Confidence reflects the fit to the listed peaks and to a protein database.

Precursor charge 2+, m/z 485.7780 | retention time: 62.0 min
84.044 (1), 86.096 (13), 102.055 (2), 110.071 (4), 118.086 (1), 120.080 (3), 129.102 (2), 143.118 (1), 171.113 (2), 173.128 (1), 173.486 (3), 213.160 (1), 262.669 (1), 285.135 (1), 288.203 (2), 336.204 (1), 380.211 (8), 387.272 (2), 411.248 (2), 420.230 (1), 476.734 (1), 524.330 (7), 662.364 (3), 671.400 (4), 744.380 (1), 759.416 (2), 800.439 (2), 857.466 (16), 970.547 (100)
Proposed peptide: LGEFHVRL
Probability correct: 99%
Modified residues: none
Explained intensity: 86%
Bonds covered: 7 of 7
Organism: Homo sapiens
Residues whose order the peaks leave open: none
Fragment ions: 84.04 (imm(E-H2O)), 86.10 (imm(L/I)), 102.06 (imm(E)), 110.07 (imm(H)), 120.08 (imm(F)), 143.12 (a2), 171.11 (b2), 262.67 (y4^2), 288.20 (y2), 336.20 (y5^2), 387.27 (y3), 420.23 (b7^2), 524.33 (y4), 671.40 (y5), 800.44 (y6), 857.47 (y7), 970.55 (p)

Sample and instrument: Organism(s): Homo sapiens. Experimental condition: run type: fraction series; strain: SK-N-MC expressing HLA-A*02:01; material: cells; health: Ewing sarcoma; treatment: untreated; extract: HLA class I peptides (bb7.2 immunoprecipitation); fraction: 6. No enzymatic digestion preceded the measurement of these peptides. Mass spectrometer: Orbitrap Fusion.